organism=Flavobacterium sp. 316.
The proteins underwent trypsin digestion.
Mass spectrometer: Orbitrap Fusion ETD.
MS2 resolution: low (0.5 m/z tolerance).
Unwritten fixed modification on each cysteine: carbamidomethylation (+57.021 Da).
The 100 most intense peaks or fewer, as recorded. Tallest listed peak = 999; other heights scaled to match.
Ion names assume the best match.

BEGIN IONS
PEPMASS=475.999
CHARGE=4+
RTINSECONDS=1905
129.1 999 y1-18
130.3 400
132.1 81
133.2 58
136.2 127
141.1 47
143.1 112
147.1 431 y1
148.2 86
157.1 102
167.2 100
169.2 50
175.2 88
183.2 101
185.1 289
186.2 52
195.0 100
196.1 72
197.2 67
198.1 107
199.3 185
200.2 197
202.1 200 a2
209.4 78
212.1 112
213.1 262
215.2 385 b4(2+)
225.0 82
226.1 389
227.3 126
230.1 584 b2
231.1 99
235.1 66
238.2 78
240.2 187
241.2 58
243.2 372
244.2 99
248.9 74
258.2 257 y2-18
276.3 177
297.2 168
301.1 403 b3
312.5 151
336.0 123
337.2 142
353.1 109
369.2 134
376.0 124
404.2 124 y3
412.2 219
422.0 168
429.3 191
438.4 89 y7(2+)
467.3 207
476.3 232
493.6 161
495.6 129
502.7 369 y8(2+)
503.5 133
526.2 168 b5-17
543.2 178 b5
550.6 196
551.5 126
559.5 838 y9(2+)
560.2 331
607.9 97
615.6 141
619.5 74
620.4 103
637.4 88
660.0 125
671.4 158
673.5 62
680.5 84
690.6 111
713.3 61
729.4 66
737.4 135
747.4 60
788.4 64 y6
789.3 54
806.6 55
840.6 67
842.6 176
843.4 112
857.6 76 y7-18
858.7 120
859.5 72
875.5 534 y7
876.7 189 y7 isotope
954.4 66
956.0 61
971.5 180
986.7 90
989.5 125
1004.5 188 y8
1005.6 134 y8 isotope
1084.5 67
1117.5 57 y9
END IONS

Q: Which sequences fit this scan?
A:
1) DNAQNQLLESERVKEK (high)